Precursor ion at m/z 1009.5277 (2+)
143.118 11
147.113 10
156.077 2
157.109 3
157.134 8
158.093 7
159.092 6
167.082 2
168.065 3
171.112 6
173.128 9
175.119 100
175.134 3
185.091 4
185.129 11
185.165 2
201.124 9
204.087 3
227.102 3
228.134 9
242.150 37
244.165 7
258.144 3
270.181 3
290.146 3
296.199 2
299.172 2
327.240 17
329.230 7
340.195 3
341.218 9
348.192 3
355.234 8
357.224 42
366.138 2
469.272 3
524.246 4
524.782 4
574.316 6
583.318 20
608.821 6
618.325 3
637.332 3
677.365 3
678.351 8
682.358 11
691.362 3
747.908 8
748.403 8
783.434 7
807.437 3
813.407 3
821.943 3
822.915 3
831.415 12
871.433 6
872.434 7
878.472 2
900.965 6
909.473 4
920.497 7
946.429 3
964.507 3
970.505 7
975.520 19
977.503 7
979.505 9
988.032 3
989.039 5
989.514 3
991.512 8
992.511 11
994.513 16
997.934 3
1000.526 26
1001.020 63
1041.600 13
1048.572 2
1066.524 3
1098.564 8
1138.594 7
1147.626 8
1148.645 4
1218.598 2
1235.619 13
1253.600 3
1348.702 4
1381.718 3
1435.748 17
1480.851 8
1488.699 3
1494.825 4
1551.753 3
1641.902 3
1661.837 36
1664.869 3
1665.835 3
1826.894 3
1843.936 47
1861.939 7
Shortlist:
* SLRPESLHQVSFLFSDR: 99%
Mass error: +1.3 ppm
Matched intensity: 62%
Order not shown by the fragments: S1-L2, P4-E5, S11-F12
Labelled peaks:
175.119	y1
290.146	y2
524.246	y4
637.332	y5
871.433	y7
970.505	y8
1098.564	y9
1235.619	y10
1348.702	y11
1435.748	y12
1661.837	y14
831.415	y14²⁺
909.473	y15²⁺
201.124	b2
357.224	b3
583.318	b5
783.434	b7
920.497	b8
524.782	b9²⁺
1147.626	b10
574.316	b10²⁺
1381.718	b12
691.362	b12²⁺
1494.825	b13
747.908	b13²⁺
1641.902	b14
1843.936	b16
157.109	y1-H2O
158.093	y1-NH3
1218.598	y10-NH3
822.915	y14-NH3²⁺
900.965	y15-NH3²⁺
340.195	b3-NH3
608.821	b11-H2O²⁺
682.358	b12-H2O²⁺
1826.894	b16-NH3
173.128	a2
329.230	a3
1000.526	precursor-H2O²⁺
1001.020	precursor-NH3²⁺
227.102	int(PE)
228.134	int(QV)
348.192	int(SFL)
872.434	y7 13C

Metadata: The sample comes from Homo sapiens. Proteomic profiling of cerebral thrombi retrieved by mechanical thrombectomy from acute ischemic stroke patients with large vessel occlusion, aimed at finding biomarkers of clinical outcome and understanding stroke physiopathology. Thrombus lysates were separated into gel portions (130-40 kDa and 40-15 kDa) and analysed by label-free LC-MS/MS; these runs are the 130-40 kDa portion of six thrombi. The sample: material: cerebral thrombus; clinical group: acute ischemic stroke with large vessel occlusion; treatment: mechanical thrombectomy; extract: gel portion 130-40 kDa, in-gel tryptic digest. Digestion protease: trypsin. Data were collected with HCD fragmentation on Q Exactive.